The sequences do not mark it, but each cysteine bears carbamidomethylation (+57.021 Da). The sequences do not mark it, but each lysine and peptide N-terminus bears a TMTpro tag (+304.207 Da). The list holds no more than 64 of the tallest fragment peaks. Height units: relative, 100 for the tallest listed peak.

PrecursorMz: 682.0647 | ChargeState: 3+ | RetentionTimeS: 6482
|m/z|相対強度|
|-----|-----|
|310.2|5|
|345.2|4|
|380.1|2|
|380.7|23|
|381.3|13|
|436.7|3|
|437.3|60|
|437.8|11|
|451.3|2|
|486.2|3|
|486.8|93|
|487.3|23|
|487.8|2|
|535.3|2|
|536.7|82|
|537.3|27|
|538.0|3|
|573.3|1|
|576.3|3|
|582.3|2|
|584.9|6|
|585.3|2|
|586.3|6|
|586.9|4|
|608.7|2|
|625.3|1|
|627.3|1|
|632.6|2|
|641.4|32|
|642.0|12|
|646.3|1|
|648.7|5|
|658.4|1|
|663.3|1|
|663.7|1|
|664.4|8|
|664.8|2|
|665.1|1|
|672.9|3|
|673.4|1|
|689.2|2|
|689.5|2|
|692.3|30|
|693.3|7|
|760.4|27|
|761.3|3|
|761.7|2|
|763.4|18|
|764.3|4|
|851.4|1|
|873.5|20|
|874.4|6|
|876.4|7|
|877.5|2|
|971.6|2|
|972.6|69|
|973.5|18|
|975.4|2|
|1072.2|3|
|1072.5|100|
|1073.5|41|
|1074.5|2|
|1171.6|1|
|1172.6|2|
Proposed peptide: N[Deamidated]GVLALVPVIAPFADSR (fairly confident)
Modified residues: deamidation on N1
Molecular formula: C88[13C]7H155N21[15N]2O26
Monoisotopic mass: 2043.1689 Da
Precursor mass error: +1.6 ppm
Cleavages seen: 8 of 16
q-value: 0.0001
Protein: Adenylyl-sulfate kinase (cysC, A0A291QIF3)
Position in protein: 87-103
Taxon: Streptomyces formicae
Neutral mass: 2043.172 Da
Residues whose order the peaks leave open: N1-V3, L4-A5, P12-R17
Matched peaks: 692.3 y6; 763.4 y7; 876.4 y8; 1072.5 y10; 536.7 y10++; 1171.6 y11; 586.3 y11++; 576.3 b3; 760.4 b5; 380.7 b5++; 873.5 b6; 437.3 b6++; 972.6 b7; 486.8 b7++; 535.3 b8++; 584.9 b9++; 641.4 b10++; 693.3 y6 M+1; 761.3 b5 M+1; 764.3 y7 M+1; 874.4 b6 M+1; 877.5 y8 M+1; 973.5 b7 M+1; 1073.5 y10 M+1

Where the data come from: This one is from Streptomyces formicae. Sample conditions: material: whole-cell biomass; medium: SFM agar; time: 5 days growth. Proteins were proteolysed with trypsin. How were the spectra acquired? On Orbitrap Eclipse, using CID. Fragments were measured at unit resolution, so match them within 0.5 m/z.